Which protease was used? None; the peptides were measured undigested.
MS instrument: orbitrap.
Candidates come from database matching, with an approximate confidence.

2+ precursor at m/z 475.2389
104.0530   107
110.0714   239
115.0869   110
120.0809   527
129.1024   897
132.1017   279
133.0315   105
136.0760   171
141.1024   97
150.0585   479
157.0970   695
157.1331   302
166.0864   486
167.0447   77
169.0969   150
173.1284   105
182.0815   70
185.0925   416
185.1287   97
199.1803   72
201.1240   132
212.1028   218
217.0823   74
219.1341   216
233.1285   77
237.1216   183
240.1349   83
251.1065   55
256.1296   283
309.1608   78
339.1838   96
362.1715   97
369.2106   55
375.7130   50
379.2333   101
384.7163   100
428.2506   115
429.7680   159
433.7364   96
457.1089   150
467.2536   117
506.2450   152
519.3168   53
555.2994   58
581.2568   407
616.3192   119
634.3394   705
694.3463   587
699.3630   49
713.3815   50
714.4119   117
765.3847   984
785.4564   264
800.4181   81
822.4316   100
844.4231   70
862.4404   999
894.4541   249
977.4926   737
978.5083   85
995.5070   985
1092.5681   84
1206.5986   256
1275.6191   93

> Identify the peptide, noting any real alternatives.
SPAIKDSTM
Estimated confidence: 99%
Also possible: -

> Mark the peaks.
ion	m/z
M immonium	104.0530
y1	150.0585
a2	157.0970
b2	185.0925
y2	251.1065
b3	256.1296
b4	369.2106
internal AIKD	428.2506
y5	581.2568
y6	694.3463
b7	699.3630
y7	765.3847
b8	800.4181
y8-H2O	844.4231
y8	862.4404

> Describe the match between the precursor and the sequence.
That is an error of +4.9 ppm, since the calculated m/z is 475.2366.

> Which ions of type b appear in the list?
b2, b3, b4, b7 and b8.